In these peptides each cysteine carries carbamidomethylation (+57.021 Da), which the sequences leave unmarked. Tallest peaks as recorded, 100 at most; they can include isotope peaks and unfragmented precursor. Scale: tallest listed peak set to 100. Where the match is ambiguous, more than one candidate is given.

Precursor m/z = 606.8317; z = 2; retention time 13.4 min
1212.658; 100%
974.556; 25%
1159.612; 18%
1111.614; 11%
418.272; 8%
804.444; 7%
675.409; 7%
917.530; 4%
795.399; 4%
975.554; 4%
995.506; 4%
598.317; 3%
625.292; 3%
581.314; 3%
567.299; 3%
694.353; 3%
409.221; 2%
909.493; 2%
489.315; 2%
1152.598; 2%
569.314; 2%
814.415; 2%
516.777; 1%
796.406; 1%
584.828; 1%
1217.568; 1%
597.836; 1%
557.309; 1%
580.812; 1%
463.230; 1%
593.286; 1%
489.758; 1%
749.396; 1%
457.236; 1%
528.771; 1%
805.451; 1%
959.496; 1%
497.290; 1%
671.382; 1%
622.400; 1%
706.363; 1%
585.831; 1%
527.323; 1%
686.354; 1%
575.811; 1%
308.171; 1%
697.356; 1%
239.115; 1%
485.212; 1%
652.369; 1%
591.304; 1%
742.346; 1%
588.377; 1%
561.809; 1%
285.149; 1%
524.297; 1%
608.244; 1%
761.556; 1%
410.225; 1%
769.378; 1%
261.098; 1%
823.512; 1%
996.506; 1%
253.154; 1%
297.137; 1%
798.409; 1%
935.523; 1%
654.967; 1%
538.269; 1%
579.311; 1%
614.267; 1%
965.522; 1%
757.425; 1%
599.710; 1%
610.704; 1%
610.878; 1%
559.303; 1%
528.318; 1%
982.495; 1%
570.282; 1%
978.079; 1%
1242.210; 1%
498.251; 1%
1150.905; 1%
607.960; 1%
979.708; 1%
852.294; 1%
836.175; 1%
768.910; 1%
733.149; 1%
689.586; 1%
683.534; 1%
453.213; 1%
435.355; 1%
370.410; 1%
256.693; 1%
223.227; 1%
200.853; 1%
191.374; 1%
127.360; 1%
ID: THGIESVALSAK - near certain, 99%
Chemical formula: C52H89N15O18
Calculated monoisotopic mass: 1211.6510 Da
Mass error: -1.8 ppm
Explained intensity: 72%
Bond coverage: 8 of 11
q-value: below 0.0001
Residues the ladder does not order: V7-A8, L9-S10, A11-K12
What each peak is:
b2 239.115
HGI internal 308.171
b4 409.221
b4+i 410.225
y4 418.272
b5 538.269
y6 588.377
p-H2O^2 597.836
p-NH3^2 598.317
b6 625.292
y7 675.409
b7-H2O 706.363
b8 795.399
b8+i 796.406
y8 804.444
y8+i 805.451
y9 917.530
y10 974.556
y10+i 975.554
b10 995.506
b10+i 996.506
y11 1111.614
p 1212.658

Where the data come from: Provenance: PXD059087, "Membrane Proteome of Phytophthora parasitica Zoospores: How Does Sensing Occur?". The specimen is from Phytophthora nicotianae. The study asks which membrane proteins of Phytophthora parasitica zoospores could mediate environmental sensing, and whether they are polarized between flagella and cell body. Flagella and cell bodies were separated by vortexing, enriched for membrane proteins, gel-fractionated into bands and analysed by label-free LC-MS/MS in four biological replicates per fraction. Sample conditions: material: zoospore flagella membrane fraction; time: zoospore stage; medium: V8 liquid medium, then 2% water agar for 7 days, zoospores released in water; extract: membrane-enriched (Mem-PER), SDS-PAGE gel band in-gel tryptic digest. Proteins were cut into peptides with trypsin. Recorded on timsTOF Pro.